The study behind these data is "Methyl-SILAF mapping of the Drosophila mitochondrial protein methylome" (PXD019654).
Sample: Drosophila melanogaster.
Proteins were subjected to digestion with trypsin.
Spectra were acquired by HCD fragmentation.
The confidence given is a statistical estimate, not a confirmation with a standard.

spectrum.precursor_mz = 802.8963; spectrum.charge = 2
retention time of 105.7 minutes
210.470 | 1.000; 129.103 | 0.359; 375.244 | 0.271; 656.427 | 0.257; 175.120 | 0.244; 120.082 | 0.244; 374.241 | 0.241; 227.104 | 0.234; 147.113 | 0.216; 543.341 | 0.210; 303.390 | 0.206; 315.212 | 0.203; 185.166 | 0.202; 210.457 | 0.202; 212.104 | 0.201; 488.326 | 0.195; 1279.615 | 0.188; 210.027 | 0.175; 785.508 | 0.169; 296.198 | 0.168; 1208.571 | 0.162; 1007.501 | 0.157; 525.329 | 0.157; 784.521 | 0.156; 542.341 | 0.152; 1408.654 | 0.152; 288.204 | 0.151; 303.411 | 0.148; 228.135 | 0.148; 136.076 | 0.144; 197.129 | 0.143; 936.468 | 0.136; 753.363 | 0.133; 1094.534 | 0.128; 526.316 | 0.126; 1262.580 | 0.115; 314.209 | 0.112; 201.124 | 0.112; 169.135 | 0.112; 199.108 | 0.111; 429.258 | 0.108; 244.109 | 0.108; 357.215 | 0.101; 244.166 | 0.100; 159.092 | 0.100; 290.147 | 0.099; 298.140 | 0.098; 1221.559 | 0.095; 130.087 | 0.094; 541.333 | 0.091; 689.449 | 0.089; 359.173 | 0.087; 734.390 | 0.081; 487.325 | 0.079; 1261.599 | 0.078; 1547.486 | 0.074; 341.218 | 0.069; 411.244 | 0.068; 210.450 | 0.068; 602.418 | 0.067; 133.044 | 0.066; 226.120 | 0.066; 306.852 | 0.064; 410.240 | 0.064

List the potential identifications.
1. VPEANSAWM(+15.99)DTVIR | 85%
2. VPEANSAW(+15.99)MDTVIR | 10%
Too few site-determining ions to place the modification firmly.

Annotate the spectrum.
- 175.12: y1
- 488.33: y4
- 1279.62: y11
- 296.20: int(TVI-H2O)
- 1208.57: y10
- 1007.50: y8
- 1408.65: y12
- 288.20: y2
- 197.13: b2
- 936.47: y7
- 753.36: y13++
- 1094.53: y9
- 1262.58: y11-NH3
- 314.21: int(TVI)
- 169.14: a2
- 159.09: imm(W)
- 298.14: int(PEA)
- 1261.60: y11-H2O

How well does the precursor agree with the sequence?
The m/z should be 802.8905 in theory, so the error is +7.2 ppm.

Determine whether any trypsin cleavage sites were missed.
No missed sites.

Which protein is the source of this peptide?
dihydrolipoyllysine-residue acetyltransferase (Dlat, Q9VM14), residues 355 to 368; the same sequence is also encoded elsewhere (other genes: 1).

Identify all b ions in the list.
b2.